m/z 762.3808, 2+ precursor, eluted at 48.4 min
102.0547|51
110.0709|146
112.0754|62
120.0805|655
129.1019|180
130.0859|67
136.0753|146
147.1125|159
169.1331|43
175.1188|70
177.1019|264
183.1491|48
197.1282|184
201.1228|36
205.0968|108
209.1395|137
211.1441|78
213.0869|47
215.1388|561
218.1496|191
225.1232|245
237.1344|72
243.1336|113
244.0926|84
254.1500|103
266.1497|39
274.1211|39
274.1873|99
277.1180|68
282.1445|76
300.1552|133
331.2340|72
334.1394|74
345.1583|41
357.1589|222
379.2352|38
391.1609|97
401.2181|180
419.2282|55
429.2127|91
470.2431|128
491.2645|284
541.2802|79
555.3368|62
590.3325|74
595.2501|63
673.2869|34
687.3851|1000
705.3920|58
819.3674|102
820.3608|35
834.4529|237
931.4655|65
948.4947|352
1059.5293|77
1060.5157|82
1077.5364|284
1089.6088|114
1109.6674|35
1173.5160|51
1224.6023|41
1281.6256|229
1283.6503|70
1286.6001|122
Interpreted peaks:
* 147.1125 = y1 +K
* 218.1496 = y2 +A
* 331.2340 = y3 +I
* 491.2645 = y4 +C(+57.02)
* 590.3325 = y5 +V
* 687.3851 = y6 +P
* 834.4529 = y7 +F
* 948.4947 = y8 +N
* 1077.5364 = y9 +E
* 1224.6023 = y10 +F
* 1281.6256 = y11 +G
* 243.1336 = b2 +EL
* 300.1552 = b3 +G
* 129.1019 = y1-H2O
* 130.0859 = y1-NH3
* 201.1228 = y2-NH3
* 931.4655 = y8-NH3
* 1059.5293 = y9-H2O
* 1060.5157 = y9-NH3
* 225.1232 = b2-H2O
* 282.1445 = b3-H2O
* 429.2127 = b4-H2O
* 673.2869 = b6-NH3
* 819.3674 = b7-H2O
* 102.0547 = a1
* 215.1388 = a2
* 169.1331 = int(PV-CO)
* 177.1019 = int(GF-CO)
* 197.1282 = int(PV)
* 205.0968 = int(GF)
* 244.0926 = int(EN)
* 274.1211 = int(C(+57.02)I)
* 277.1180 = int(FE)
* 334.1394 = int(GFE)
* 345.1583 = int(C(+57.02)IA)
* 357.1589 = int(PVC(+57.02))
* 391.1609 = int(FEN)
* 470.2431 = int(PVC(+57.02)I)
* 541.2802 = int(PVC(+57.02)IA)
* 120.0805 = immonium F
Best hit: ELGFENFPVC(+57.02)IAK
Match confidence: near certain
Modified residues: carbamidomethylation on C10; Theoretical neutral mass: 1522.7490 Da; Precursor error: -1.3 ppm; Intensity explained: 78%; Observed mass: 1522.747 Da; Residues whose order the peaks leave open: E1-L2

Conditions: The specimen is from Prevotella intermedia ATCC 25611 = DSM 20706. Protease for the digest: trypsin. The mass spectrometer used for acquisition was Orbitrap Fusion Lumos.